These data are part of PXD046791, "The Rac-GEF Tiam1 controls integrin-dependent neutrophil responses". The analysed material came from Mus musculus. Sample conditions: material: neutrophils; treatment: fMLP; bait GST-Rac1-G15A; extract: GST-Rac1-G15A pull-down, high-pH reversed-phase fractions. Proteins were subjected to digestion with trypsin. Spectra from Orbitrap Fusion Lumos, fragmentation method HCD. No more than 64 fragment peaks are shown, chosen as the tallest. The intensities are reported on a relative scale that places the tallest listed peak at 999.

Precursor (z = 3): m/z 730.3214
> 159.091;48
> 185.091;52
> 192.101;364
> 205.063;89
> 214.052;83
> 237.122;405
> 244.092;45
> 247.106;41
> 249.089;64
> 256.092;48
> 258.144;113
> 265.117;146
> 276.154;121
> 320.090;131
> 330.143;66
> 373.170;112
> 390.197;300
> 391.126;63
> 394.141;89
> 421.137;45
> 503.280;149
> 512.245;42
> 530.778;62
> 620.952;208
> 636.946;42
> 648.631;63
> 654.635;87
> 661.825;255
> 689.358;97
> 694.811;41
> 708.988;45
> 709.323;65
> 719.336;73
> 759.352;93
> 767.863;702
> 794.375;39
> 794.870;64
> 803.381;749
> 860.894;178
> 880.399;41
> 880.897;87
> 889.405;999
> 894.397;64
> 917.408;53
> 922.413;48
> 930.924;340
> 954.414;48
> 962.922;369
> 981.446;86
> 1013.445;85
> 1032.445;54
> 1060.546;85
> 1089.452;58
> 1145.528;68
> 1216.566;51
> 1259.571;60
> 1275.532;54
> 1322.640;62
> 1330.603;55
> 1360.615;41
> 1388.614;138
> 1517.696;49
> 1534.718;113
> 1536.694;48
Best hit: YTM[Oxidation]GDAPDFDRSQWLNEK
ID confidence: very strong
Other possibilities: -
Monoisotopic mass: 2187.9531 Da; Error: -4.9 ppm; Matched intensity: 78%; Bonds covered: 13 of 17; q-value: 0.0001; Observed mass: 2187.942 Da; Residues whose order the peaks leave open: F9-D10, R11-Q13, E17-K18
Fragment matches: {"276.154": "y(2)", "390.197": "y(3)", "503.280": "y(4)", "689.358": "y(5)", "1060.546": "y(8)", "530.778": "y(8)^2", "1322.640": "y(10)", "661.825": "y(10)^2", "719.336": "y(11)^2", "1534.718": "y(12)", "767.863": "y(12)^2", "803.381": "y(13)^2", "860.894": "y(14)^2", "889.405": "y(15)^2", "962.922": "y(16)^2", "1013.445": "y(17)^2", "265.117": "b(2)", "258.144": "y(2)-H2O", "373.170": "y(3)-NH3", "1517.696": "y(12)-NH3", "759.352": "y(12)-NH3^2", "794.375": "y(13)-H2O^2", "794.870": "y(13)-NH3^2", "880.399": "y(15)-H2O^2", "880.897": "y(15)-NH3^2", "930.924": "y(16)-CH4SO^2", "954.414": "y(16)-NH3^2", "981.446": "y(17)-CH4SO^2", "247.106": "b(2)-H2O", "394.141": "b(3)-H2O", "237.122": "a(2)", "708.988": "precursor-CH4SO^3", "205.063": "internal-M[Oxidation]G", "244.092": "internal-NE", "249.089": "internal-TM[Oxidation]", "320.090": "internal-M[Oxidation]GD", "391.126": "internal-M[Oxidation]GDA", "421.137": "internal-TM[Oxidation]GD", "159.091": "W immonium", "709.323": "precursor-CH4SO^3 M+1"}